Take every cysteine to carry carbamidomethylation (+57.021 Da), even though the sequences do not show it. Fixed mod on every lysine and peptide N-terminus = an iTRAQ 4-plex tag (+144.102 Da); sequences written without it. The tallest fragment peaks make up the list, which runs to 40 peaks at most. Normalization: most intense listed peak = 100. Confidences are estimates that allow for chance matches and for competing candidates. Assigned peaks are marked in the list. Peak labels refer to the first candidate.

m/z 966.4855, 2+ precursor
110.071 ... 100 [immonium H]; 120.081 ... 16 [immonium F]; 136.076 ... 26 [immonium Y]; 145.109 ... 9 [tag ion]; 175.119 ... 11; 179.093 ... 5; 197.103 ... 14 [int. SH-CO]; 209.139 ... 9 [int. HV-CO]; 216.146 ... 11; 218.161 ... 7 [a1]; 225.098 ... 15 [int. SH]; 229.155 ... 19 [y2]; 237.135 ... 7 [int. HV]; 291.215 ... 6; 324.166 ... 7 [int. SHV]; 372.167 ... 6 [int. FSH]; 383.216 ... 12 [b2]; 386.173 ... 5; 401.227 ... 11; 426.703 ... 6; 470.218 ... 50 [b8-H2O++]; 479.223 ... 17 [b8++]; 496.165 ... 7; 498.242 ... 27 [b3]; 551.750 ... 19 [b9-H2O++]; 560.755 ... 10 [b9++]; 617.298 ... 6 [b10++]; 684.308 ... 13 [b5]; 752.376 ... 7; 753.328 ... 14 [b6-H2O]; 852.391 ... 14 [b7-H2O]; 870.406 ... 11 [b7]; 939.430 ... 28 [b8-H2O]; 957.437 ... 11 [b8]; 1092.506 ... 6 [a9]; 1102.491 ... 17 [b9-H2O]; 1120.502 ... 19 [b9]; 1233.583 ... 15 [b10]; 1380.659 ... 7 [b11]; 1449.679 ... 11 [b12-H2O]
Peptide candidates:
- THN[+0.9840]GESVSYLFSHVPL - 0.99
Mass error: +0.9 ppm
Intensity explained: 89%
Order not shown by the fragments: T1-H2, G4-E5, S6-V7, S12-V14, P15-L16

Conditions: Organism(s): Mus musculus. Recorded for this sample: material: sperm; itraq mix: Cmtm4 knockout and wild type. Protease for the digest: trypsin. The experiment used Q Exactive as its mass spectrometer.